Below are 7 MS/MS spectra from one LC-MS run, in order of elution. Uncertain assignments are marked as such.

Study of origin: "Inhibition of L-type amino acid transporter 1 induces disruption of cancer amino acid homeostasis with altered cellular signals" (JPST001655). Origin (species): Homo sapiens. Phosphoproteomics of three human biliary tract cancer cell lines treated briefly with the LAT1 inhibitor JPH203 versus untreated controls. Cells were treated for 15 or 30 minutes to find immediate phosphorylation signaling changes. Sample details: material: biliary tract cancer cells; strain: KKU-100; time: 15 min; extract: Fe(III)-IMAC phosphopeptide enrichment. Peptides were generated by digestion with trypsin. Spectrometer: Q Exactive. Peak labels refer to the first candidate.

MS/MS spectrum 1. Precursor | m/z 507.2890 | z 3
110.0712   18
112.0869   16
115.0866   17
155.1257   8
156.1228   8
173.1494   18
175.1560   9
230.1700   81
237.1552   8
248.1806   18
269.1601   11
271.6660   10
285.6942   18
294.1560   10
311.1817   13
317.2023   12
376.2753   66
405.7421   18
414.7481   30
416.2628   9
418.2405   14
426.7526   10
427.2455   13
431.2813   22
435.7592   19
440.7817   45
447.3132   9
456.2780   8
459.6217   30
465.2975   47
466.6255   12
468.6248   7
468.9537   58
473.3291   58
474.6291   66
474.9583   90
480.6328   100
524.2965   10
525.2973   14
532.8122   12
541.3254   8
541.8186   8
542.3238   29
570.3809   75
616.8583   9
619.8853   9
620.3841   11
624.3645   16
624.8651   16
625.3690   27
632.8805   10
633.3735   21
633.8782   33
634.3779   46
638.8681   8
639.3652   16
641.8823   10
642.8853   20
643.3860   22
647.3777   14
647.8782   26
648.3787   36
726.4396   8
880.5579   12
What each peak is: y1 +K[+229.1629] (376.2753), y2 +P (473.3291), y3 +P (570.3809), y3++ (285.6942), y6 +PGR (880.5579), y6++ (440.7817), b1 +[+229.1629]-S (317.2023), b2++ +R (237.1552), b2-NH3 (456.2780), b3-H3PO4 (542.3238), b3-H3PO4++ (271.6660), b6-H3PO4++ (426.7526), p-H3PO4+++ (474.6291), int PGR (311.1817), imm R-NH3 (112.0869), cleaved tag (230.1700)
Proposed sequence: [+229.1629]-SRS[+79.9663]PGRPPK[+229.1629], probability 99%
Error: +0.9 ppm; Explained intensity: 34%; Backbone bonds with an ion: 6 of 8; Protein's organism: Homo sapiens

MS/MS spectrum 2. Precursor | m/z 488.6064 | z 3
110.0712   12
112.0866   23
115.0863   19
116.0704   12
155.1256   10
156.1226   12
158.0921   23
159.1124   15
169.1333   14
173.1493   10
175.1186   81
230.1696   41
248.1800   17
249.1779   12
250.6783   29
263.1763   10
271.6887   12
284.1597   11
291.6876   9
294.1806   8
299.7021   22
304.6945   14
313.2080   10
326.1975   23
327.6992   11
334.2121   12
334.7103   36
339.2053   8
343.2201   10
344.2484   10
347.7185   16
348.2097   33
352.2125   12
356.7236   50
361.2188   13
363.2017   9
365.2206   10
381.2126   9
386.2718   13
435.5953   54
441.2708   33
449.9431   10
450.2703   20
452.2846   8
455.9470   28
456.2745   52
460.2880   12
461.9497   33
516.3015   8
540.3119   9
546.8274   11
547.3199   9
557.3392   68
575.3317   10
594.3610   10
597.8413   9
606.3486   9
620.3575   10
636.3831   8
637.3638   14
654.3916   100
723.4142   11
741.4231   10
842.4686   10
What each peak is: y1 +R (175.1186), y3 +SV (361.2188), y4 +V (460.2880), y5 +P (557.3392), y6 +P (654.3916), y6++ (327.6992), b1 +[+229.1629]-R (386.2718), b2++ +R (271.6887), y1-NH3 (158.0921), y5-NH3 (540.3119), y6-H2O (636.3831), y6-NH3 (637.3638), y7-H3PO4 (723.4142), b2-NH3++ (263.1763), b3-H2O++ (313.2080), b4-H3PO4++ (356.7236), b8-H3PO4++ (546.8274), p-H3PO4+++ (455.9470), int PVS (284.1597), int PPV (294.1806), int PPVS (381.2126), imm R-NH3 (112.0866), cleaved tag (230.1696)
Proposed sequence: [+229.1629]-RRTS[+79.9663]PPVSVR, probability 65% / [+229.1629]-RRT[+79.9663]SPPVSVR, probability 35%
Protein's organism: Homo sapiens

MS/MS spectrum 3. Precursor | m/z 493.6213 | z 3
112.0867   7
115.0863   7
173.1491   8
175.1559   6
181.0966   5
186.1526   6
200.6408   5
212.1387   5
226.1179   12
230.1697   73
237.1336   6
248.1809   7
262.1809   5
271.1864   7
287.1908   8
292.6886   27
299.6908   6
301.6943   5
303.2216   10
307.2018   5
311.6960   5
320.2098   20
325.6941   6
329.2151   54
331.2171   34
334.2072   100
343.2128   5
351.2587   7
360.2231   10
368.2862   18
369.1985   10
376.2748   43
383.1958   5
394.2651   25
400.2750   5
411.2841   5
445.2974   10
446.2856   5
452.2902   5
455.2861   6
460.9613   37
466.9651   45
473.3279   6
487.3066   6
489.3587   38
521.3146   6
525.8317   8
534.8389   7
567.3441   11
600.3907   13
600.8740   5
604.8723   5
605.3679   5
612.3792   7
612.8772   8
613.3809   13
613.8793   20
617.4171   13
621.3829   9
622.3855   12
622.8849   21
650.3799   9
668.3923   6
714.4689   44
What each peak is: y1 +K[+229.1629] (376.2748), y2 +L (489.3587), y3 +Q (617.4171), y4 +P (714.4689), b1 +[+229.1629]-T (331.2171), b3++ +PR (292.6886), b4++ +T[+79.9663] (383.1958), y3-NH3 (600.3907), y7-H3PO4++ (525.8317), b3-NH3 (567.3441), b4-H3PO4++ (334.2072), a1 (303.2216), a2 (400.2750), p-H3PO4+++ (460.9613), int PQ (226.1179), imm R-NH3 (112.0867), cleaved tag (230.1697)
Proposed sequence: [+229.1629]-TPRT[+79.9663]PQLK[+229.1629], probability 99%
Error: -0.2 ppm; Explained intensity: 51%; Backbone bonds with an ion: 6 of 7; Protein's organism: Homo sapiens

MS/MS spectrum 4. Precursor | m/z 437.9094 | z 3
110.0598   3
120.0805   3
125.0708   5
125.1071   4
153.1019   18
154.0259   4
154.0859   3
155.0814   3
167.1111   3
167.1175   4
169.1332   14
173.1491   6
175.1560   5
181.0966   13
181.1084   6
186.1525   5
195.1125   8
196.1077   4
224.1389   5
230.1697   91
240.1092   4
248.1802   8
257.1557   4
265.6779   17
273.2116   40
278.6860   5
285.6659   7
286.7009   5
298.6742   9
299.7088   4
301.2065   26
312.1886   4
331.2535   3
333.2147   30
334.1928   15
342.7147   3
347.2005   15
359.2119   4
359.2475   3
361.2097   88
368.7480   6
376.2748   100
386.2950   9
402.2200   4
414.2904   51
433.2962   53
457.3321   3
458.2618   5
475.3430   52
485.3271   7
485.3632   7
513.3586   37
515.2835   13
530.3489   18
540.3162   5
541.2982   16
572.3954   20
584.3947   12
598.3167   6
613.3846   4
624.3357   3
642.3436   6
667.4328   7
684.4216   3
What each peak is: y1 +K[+229.1629] (376.2748), y2 +V (475.3430), y3 +P (572.3954), y3++ (286.7009), b1 +[+229.1629]-M (361.2097), b2 +P (458.2618), y1-NH3 (359.2475), y2-H2O (457.3321), b3-H2O (541.2982), b4-H3PO4 (642.3436), a1 (333.2147), cleaved tag (230.1697)
Proposed sequence: [+229.1629]-MPTT[+79.9663]PVK[+229.1629], probability 60% / [+229.1629]-MPT[+79.9663]TPVK[+229.1629], probability 40%
Protein's organism: Homo sapiens

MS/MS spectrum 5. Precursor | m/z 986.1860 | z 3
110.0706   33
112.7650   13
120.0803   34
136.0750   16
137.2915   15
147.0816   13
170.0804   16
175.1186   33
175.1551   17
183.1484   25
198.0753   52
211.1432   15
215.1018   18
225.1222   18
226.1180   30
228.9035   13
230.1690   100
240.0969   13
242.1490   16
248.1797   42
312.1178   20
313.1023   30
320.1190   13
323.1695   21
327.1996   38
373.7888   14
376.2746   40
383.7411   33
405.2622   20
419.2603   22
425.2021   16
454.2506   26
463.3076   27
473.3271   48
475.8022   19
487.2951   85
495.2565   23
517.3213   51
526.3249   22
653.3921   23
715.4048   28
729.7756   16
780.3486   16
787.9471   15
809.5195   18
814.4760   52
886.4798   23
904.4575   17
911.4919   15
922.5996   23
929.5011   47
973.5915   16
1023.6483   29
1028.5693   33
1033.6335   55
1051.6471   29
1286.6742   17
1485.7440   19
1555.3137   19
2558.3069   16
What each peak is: y1 +R (175.1186), y4 +VNV (487.2951), y6 +LD (715.4048), y7 +V (814.4760), y8 +D (929.5011), y9 +V (1028.5693), y13 (1485.7440), y16++ +PPQ (904.4575), y8-H2O (911.4919), b4-H3PO4 (653.3921), b4-H3PO4++ (327.1996), b5-H3PO4++ (383.7411), b6-H3PO4++ (419.2603), b7-H3PO4++ (475.8022), b8-H3PO4 (1051.6471), b8-H3PO4++ (526.3249), int PPQ (323.1695), cleaved tag (230.1690)
Proposed sequence: [+229.1629]-RTPS[+79.9663]LALTPPQAEQEVDVLDVNVR, probability 65% / [+229.1629]-RT[+79.9663]PSLALTPPQAEQEVDVLDVNVR, probability 35%
Protein's organism: Homo sapiens

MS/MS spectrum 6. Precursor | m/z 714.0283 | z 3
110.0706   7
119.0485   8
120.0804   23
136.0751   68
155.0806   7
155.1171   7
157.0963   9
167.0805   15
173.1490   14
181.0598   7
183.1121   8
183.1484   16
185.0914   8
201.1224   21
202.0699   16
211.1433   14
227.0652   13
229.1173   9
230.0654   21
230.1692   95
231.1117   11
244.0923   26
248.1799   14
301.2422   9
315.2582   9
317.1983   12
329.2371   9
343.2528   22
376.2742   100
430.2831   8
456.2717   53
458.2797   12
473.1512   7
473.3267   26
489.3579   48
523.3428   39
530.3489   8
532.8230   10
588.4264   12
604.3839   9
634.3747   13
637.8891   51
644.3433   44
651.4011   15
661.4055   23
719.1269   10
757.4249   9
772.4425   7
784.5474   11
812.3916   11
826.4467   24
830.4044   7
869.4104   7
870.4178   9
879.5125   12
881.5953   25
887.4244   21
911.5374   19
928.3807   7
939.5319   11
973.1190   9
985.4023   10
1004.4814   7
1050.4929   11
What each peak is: y1 +K[+229.1629] (376.2742), y2 +F (523.3428), y3 +Q (651.4011), y5 +DL (879.5125), b1 +[+229.1629]-L (343.2528), b2 +S (430.2831), b6 (928.3807), b7 +G (985.4023), y3-NH3 (634.3747), b6-H3PO4 (830.4044), b7-H3PO4 (887.4244), b8-H3PO4 (1050.4929), a1 (315.2582), imm F (120.0804), imm Y (136.0751), cleaved tag (230.1692)
Proposed sequence: [+229.1629]-LSS[+79.9663]TDDGYIDLQFK[+229.1629], probability 60% / [+229.1629]-LSST[+79.9663]DDGYIDLQFK[+229.1629], probability 35%
Protein's organism: Homo sapiens

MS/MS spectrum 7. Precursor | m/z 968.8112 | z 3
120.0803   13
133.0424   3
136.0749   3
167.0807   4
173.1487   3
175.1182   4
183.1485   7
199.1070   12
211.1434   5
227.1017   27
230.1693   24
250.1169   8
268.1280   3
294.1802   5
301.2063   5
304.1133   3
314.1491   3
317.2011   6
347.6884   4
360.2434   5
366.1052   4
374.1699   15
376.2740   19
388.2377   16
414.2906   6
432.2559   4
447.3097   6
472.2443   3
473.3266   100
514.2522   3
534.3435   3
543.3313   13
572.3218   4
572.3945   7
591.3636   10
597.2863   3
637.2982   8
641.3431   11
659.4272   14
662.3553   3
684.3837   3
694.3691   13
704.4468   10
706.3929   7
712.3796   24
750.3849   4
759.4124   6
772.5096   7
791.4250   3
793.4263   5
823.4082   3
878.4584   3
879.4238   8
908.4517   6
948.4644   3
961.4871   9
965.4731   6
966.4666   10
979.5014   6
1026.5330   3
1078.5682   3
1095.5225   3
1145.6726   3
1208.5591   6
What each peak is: y1 +K[+229.1629] (376.2740), y2 +P (473.3266), y3 +V (572.3945), y4 +S (659.4272), y5 +L (772.5096), y8 +PEF (1145.6726), b1 +[+229.1629]-S (317.2011), b2 +A (388.2377), b4 +PS (572.3218), b5-H3PO4 (641.3431), b6-H3PO4 (712.3796), a2 (360.2434), int PL-CO (183.1485), int PE-CO (199.1070), int PL (211.1434), int PE (227.1017), int STD (304.1133), int PST[+79.9663] (366.1052), int PEF (374.1699), int PLSTD (514.2522), imm F (120.0803), cleaved tag (230.1693)
Proposed sequence: [+229.1629]-SAPSS[+79.9663]APST[+79.9663]PLSTDAPEFLSVPK[+229.1629], probability 45% / [+229.1629]-SAPSS[+79.9663]APS[+79.9663]TPLSTDAPEFLSVPK[+229.1629], probability 10% / [+229.1629]-SAPSS[+79.9663]APSTPLS[+79.9663]TDAPEFLSVPK[+229.1629], probability 10% / [+229.1629]-SAPSSAPS[+79.9663]T[+79.9663]PLSTDAPEFLSVPK[+229.1629], probability 10%